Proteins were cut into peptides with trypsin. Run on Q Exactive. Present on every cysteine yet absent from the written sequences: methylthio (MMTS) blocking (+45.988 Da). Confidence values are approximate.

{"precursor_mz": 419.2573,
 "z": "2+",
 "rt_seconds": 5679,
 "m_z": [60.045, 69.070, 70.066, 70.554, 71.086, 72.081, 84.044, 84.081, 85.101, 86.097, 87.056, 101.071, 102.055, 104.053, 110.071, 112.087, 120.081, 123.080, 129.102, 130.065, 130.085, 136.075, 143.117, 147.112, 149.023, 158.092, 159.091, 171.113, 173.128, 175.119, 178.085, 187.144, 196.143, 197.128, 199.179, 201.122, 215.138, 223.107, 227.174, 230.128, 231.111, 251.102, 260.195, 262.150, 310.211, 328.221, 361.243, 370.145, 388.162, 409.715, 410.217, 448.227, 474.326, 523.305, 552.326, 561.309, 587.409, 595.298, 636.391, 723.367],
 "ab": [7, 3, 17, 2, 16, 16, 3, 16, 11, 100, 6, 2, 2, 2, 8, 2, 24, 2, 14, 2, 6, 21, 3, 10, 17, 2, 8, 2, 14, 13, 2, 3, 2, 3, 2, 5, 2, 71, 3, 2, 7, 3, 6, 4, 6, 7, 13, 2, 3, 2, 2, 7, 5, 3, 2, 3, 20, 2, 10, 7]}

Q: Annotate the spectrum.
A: y1 (147.112) | y2 (260.195) | y3 (361.243) | y4 (474.326) | y5 (587.409) | b2 (251.102) | y1-H2O (129.102) | y1-NH3 (130.085) | a1 (60.045) | a2 (223.107) | internal-IT-CO (187.144) | internal-IT-H2O (197.128) | internal-LI-CO (199.179) | internal-IT (215.138) | internal-LI (227.174) | internal-LIT-H2O (310.211) | internal-LIT (328.221) | imm(K-NH3) (84.081) | imm(L/I) (86.097) | imm(Y) (136.075)

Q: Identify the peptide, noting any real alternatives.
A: SYLITLK
Assignment confidence: 0.98

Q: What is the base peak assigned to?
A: m/z 86.097 is imm(L/I): the immonium ion of leucine or isoleucine.

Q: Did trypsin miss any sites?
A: Zero.